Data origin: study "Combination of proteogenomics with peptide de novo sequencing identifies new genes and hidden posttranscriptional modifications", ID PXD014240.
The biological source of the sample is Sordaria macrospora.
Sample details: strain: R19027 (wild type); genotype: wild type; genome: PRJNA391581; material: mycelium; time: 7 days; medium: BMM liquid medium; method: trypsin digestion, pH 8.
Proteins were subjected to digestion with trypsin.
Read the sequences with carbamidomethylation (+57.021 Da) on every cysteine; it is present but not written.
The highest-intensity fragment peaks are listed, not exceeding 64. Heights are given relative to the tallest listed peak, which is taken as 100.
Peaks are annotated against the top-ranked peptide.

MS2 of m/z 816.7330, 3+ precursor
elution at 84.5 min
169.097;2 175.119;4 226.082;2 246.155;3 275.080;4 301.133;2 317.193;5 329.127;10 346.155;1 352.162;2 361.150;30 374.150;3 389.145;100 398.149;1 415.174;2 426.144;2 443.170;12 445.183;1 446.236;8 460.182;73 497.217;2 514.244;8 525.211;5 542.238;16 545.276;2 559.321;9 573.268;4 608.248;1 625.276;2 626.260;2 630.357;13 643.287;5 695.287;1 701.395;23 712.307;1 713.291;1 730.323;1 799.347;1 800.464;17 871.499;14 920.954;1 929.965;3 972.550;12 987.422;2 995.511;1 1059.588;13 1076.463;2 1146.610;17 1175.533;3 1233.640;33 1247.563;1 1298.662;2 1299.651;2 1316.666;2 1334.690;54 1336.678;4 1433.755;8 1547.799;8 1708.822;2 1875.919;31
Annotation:
175.119 → y1
246.155 → y2
317.193 → y3
446.236 → y4
559.321 → y5
630.357 → y6
701.395 → y7
800.464 → y8
871.499 → y9
972.550 → y10
1059.588 → y11
1146.610 → y12
1233.640 → y13
1334.690 → y14
1433.755 → y15
1547.799 → y16
1875.919 → y19
226.082 → b3
389.145 → b4
460.182 → b5
573.268 → b6
1316.666 → y14-H2O
361.150 → a4
169.097 → int(PA)
275.080 → int(CN)
329.127 → int(PAC)
374.150 → int(CNV)
443.170 → int(PACN)
445.183 → int(ACNV)
542.238 → int(PACNV)
643.287 → int(PACNVT)
Interpretation: AN(-nh3)GYAIPACNVTSSSTAVAALEAAR, moderate
Neutral mass: 2447.177 Da